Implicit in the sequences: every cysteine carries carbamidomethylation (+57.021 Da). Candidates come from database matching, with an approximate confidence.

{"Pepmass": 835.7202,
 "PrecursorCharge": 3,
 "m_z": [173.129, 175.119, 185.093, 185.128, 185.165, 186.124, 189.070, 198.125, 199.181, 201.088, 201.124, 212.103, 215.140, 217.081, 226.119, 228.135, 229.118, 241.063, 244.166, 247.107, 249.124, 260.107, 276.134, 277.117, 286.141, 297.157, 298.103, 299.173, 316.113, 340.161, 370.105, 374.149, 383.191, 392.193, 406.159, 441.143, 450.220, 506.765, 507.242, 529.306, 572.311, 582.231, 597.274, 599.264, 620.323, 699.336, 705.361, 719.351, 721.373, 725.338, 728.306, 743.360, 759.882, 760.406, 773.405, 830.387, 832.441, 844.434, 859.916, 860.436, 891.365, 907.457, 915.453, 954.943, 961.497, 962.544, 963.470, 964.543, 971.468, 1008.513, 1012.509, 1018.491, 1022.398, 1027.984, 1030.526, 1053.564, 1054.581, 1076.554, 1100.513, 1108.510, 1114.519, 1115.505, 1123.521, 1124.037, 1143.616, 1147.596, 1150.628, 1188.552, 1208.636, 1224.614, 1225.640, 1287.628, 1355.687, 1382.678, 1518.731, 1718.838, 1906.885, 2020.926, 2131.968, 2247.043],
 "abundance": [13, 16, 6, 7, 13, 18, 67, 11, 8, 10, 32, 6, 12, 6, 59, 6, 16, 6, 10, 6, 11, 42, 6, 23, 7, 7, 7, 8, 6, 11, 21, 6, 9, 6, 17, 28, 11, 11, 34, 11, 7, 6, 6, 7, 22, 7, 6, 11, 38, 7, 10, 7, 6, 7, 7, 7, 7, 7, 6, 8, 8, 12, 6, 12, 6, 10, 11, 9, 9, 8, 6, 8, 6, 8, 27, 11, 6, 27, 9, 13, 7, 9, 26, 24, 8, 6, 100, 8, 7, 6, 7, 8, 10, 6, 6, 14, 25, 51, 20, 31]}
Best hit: MGAPQNGMAEYMFDKLTLGKESS
Confidence: firm, 99%
Runners-up: n/a
PTMs: none
Share of listed intensity explained: 35%
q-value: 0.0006
From protein: Ferritin (fth1a, Q9DDT0)
Order not shown by the fragments: M1-G2, P4-Q5, G7-M8, A9-E10, M12-D14, K15-L16, K20-S23
Explained peaks:
189.07 b2
226.12 internal GAP
260.11 b3
297.16 internal APQ
340.16 internal PQN
374.15 internal NGMA
450.22 y4
507.24 y5
582.23 b6-17
599.26 b6
620.32 y6
721.37 y7
759.88 y13^2
859.92 y15^2
962.54 y9
1114.52 y20-18^2
1123.52 y20^2
1355.69 y12
1518.73 y13
1718.84 y15
1906.89 y17
2020.93 y18
2131.97 y19-17

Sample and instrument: Material from Danio rerio was analysed. Sample conditions: material: regenerating mandible tissue. The protein sample was treated with trypsin for digestion. MS/MS acquired on Q Exactive HF. The software merged each recognised isotope cluster into one peak at charge 1.